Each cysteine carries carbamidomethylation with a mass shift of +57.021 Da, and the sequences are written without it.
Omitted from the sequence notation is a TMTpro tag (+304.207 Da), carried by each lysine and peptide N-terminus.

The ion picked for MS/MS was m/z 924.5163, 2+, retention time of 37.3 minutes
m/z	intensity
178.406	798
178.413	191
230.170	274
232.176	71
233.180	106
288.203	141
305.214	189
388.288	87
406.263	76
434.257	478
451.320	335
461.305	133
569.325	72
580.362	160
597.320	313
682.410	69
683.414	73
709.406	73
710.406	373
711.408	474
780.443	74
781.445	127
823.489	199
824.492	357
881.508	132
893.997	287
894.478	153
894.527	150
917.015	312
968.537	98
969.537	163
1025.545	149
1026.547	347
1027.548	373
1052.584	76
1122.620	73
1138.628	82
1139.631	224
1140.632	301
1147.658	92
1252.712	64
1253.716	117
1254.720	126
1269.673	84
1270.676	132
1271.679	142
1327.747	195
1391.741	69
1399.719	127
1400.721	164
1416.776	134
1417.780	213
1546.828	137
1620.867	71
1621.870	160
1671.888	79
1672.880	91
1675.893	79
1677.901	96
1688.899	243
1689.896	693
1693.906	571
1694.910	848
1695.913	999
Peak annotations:
mz,ion
451.32,y1
580.36,y2
709.41,y3
780.44,y4
1025.55,y7
1138.63,y8
434.26,b1
597.32,b2
710.41,b3
823.49,b4
1139.63,b8
406.26,a1
569.33,a2
682.41,a3
305.21,whole tag
1140.63,b8 isotope
What it could be: {"EYLLGSTAEEK": 0.99}
PTMs: only the fixed ones | Calculated mass: 1847.0173 Da | Mass error: +0.4 ppm | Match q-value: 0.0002 | Source protein: Eukaryotic translation elongation factor 1 epsilon-1 (EEF1E1, O43324) | Location: 58-68 | Species: Homo sapiens | Observed mass: 1847.018 Da | Order taken from the database: G5-T7

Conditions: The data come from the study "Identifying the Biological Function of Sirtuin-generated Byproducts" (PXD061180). Organism(s): Homo sapiens. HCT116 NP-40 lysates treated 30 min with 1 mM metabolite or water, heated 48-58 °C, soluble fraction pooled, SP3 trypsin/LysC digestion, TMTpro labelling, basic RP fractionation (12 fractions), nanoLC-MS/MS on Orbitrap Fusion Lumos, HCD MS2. Sample conditions: strain: HCT116; material: cell lysate; extract: soluble fraction after 48-58 °C heat gradient; multiplexed treatments: water control, O-acetyl-ADP-ribose, ADP-ribose, nicotinamide, NAD, AMP (1 mM each). The protease used was trypsin. Fragmentation: HCD; instrument: Orbitrap Fusion Lumos.